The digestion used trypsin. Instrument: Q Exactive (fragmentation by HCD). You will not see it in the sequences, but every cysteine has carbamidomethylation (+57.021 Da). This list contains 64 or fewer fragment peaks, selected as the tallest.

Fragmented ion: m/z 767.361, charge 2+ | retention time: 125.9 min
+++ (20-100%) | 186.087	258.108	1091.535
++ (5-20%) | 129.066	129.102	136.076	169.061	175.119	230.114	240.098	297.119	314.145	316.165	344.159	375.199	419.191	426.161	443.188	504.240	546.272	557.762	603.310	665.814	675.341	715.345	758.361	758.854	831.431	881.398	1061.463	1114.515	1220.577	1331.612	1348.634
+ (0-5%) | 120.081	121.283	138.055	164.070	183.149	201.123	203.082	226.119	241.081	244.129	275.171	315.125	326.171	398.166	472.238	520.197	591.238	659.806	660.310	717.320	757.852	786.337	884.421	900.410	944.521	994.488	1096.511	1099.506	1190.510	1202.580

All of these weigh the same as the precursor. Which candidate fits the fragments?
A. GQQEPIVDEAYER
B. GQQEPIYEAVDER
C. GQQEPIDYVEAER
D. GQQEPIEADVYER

Choice C, GQQEPIDYVEAER. Matches (b and y ions) = 10 for A, 11 for B, 13 for C and 10 for D.

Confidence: 0.99
Labelled peaks:
* 136.076 = imm(Y)
* 169.061 = b2-NH3
* 175.119 = y1
* 186.087 = b2
* 230.114 = internal-QE-CO
* 240.098 = internal-QE-H2O
* 258.108 = internal-QE
* 297.119 = b3-NH3
* 314.145 = b3
* 326.171 = internal-PID
* 375.199 = y3
* 426.161 = b4-NH3
* 443.188 = b4
* 504.240 = y4
* 546.272 = y9²⁺
* 603.310 = y5
* 665.814 = y11-H2O²⁺
* 758.361 = parent-H2O²⁺
* 758.854 = parent-NH3²⁺
* 881.398 = y7
* 994.488 = y8
* 1091.535 = y9
* 1220.577 = y10
* 1331.612 = y11-NH3
* 1348.634 = y11